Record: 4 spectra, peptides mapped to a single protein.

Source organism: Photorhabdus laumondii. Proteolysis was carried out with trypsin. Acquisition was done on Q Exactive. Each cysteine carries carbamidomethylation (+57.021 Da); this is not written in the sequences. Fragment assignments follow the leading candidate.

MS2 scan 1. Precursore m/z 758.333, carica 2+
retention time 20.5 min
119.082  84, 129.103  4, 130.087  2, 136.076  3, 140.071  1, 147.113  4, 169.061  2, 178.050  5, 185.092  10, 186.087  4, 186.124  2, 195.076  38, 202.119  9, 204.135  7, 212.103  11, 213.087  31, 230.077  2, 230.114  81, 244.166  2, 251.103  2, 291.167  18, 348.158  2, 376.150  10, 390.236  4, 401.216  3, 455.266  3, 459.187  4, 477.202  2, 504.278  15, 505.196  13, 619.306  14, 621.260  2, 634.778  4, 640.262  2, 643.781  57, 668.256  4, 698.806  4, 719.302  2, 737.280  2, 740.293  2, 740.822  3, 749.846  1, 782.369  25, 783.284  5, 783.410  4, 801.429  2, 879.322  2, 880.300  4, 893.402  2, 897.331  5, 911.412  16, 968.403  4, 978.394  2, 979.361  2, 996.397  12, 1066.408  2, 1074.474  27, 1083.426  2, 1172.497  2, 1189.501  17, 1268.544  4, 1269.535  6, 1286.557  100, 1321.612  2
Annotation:
m/z 129.10: y1-H2O+
m/z 130.09: y1-NH3+
m/z 136.08: imm. Y
m/z 147.11: y1+
m/z 186.12: y2-H2O+
m/z 202.12: a2+
m/z 204.14: y2+
m/z 212.10: b2-H2O+
m/z 213.09: b2-NH3+
m/z 230.08: DN internal
m/z 230.11: b2+
m/z 291.17: y3+
m/z 376.15: PDY internal
m/z 390.24: y4+
m/z 504.28: y5+
m/z 505.20: PDYE internal
m/z 619.31: y6+
m/z 634.78: y11-H2O++
m/z 643.78: y11++
m/z 668.26: PDYEY internal
m/z 698.81: y12-H2O++
m/z 782.37: y7+
m/z 783.28: PDYEYD internal
m/z 893.40: y8-H2O+
m/z 911.41: y8+
m/z 1074.47: y9+
m/z 1189.50: y10+
m/z 1268.54: y11-H2O+
m/z 1269.54: y11-NH3+
m/z 1286.56: y11+
Peptide candidates:
- TQPDYEYDNVSGK | 99%

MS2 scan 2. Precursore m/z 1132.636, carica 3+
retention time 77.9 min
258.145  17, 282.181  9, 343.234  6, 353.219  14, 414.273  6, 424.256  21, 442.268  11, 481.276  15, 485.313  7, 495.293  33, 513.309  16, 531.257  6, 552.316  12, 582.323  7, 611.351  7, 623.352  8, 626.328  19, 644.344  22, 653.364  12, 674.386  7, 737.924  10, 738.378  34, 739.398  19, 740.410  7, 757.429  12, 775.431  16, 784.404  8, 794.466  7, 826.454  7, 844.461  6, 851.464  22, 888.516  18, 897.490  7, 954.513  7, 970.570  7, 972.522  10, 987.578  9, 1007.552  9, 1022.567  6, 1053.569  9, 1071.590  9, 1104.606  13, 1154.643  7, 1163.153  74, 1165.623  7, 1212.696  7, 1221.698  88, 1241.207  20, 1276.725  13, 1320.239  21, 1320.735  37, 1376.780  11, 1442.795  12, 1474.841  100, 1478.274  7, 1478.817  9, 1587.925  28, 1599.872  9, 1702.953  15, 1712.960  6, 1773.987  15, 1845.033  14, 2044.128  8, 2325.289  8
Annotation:
m/z 258.15: b3+
m/z 282.18: PLA internal
m/z 353.22: b4-H2O+
m/z 414.27: a5+
m/z 424.26: b5-H2O+
m/z 442.27: b5+
m/z 481.28: PLAAQ internal
m/z 485.31: a6+
m/z 495.29: b6-H2O+
m/z 513.31: b6+
m/z 552.32: PLAAQA internal
m/z 611.35: y12++
m/z 626.33: b7-H2O+
m/z 644.34: b7+
m/z 674.39: y7+
m/z 737.92: y15++
m/z 757.43: b8+
m/z 775.43: y8+
m/z 794.47: y16++
m/z 826.45: b9-H2O+
m/z 844.46: b9+
m/z 888.52: y9+
m/z 897.49: b10-H2O+
m/z 954.51: b11-H2O+
m/z 970.57: y10-NH3+
m/z 972.52: b11+
m/z 987.58: y10+
m/z 1022.57: y21++
m/z 1053.57: b12-H2O+
m/z 1071.59: b12+
m/z 1154.64: y24-NH3++
m/z 1163.15: y24++
m/z 1212.70: y25++
m/z 1221.70: y12+
m/z 1241.21: y26++
m/z 1276.73: y27++
m/z 1320.24: y28++
m/z 1320.74: y28++ 13C
m/z 1376.78: y29++
m/z 1474.84: y15+
m/z 1587.93: y16+
m/z 1702.95: y17+
m/z 1773.99: y18+
m/z 1845.03: y19+
m/z 2044.13: y21+
m/z 2325.29: y24+
Peptide candidates:
- SLGLAAMLSAGVPLAAQAADLPGVPHVITSGNAVVK | 90%

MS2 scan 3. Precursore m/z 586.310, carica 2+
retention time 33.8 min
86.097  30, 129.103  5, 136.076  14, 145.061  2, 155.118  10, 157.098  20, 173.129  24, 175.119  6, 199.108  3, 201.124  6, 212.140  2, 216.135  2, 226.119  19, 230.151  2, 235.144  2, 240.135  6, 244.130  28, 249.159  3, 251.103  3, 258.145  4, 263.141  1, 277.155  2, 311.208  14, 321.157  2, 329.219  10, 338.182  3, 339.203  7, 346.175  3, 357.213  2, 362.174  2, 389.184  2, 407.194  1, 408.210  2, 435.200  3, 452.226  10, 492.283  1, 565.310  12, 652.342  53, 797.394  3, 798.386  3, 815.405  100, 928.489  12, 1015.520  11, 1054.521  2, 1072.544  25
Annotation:
m/z 86.10: imm. L/I
m/z 129.10: a2+
m/z 136.08: imm. Y
m/z 145.06: GS internal
m/z 157.10: b2+
m/z 173.13: SI-CO internal
m/z 175.12: y1+
m/z 201.12: SI internal
m/z 216.14: a3+
m/z 226.12: b3-H2O+
m/z 240.14: GSI-H2O internal
m/z 244.13: b3+
m/z 249.16: IY-CO internal
m/z 251.10: YS internal
m/z 258.15: GSI internal
m/z 277.16: IY internal
m/z 321.16: y2-NH3+
m/z 329.22: a4+
m/z 338.18: y2+
m/z 339.20: b4-H2O+
m/z 357.21: b4+
m/z 408.21: y6++
m/z 435.20: y3-NH3+
m/z 452.23: y3+
m/z 565.31: y4+
m/z 652.34: y5+
m/z 797.39: y6-H2O+
m/z 798.39: y6-NH3+
m/z 815.41: y6+
m/z 928.49: y7+
m/z 1015.52: y8+
m/z 1072.54: y9+
Peptide candidates:
- VGSIYSINYR | 99%

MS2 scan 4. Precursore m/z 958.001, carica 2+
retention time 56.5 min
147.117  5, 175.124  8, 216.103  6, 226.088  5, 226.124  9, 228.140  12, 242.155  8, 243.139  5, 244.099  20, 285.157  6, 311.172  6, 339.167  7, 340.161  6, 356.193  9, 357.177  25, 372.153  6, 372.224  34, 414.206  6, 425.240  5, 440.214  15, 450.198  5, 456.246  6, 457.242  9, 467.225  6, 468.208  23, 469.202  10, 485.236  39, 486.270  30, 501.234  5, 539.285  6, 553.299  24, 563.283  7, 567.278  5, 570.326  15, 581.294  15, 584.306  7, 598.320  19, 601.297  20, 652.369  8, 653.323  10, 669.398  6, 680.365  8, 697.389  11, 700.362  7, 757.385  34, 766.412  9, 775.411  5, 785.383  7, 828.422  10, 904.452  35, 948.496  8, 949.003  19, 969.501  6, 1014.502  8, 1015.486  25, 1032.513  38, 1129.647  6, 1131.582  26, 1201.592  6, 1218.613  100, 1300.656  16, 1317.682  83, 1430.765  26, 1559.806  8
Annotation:
m/z 285.16: GLN internal
m/z 339.17: b4-NH3+
m/z 340.16: NPQ internal
m/z 356.19: b4+
m/z 357.18: LNE internal
m/z 372.22: y3+
m/z 414.21: GLNE internal
m/z 456.25: NEIV internal
m/z 457.24: a5+
m/z 467.23: b5-H2O+
m/z 468.21: b5-NH3+
m/z 485.24: b5+
m/z 486.27: y4+
m/z 570.33: a6+
m/z 581.29: b6-NH3+
m/z 598.32: b6+
m/z 601.30: y5+
m/z 669.40: a7+
m/z 680.37: b7-NH3+
m/z 697.39: b7+
m/z 700.36: y6+
m/z 757.39: y7+
m/z 766.41: b8-H2O+
m/z 828.42: y15-H2O++
m/z 904.45: y8+
m/z 949.00: prec-H2O++
m/z 1014.50: y9-H2O+
m/z 1015.49: y9-NH3+
m/z 1032.51: y9+
m/z 1131.58: y10+
m/z 1201.59: y11-NH3+
m/z 1218.61: y11+
m/z 1300.66: y12-NH3+
m/z 1317.68: y12+
m/z 1430.77: y13+
m/z 1559.81: y14+
Peptide candidates:
- AGLNEIVSVQFGVDNPQK | 99%

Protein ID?
Oxidative stress defense protein (GPY51_07590, A0A6L9JLV2).

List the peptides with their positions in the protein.
SLGLAAMLSAGVPLAAQAADLPGVPHVITSGNAVVK (5-40), TQPDYEYDNVSGK (94-106), AGLNEIVSVQFGVDNPQK (138-155), VGSIYSINYR (183-192).

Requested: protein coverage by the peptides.
77 of 240 residues covered (32%).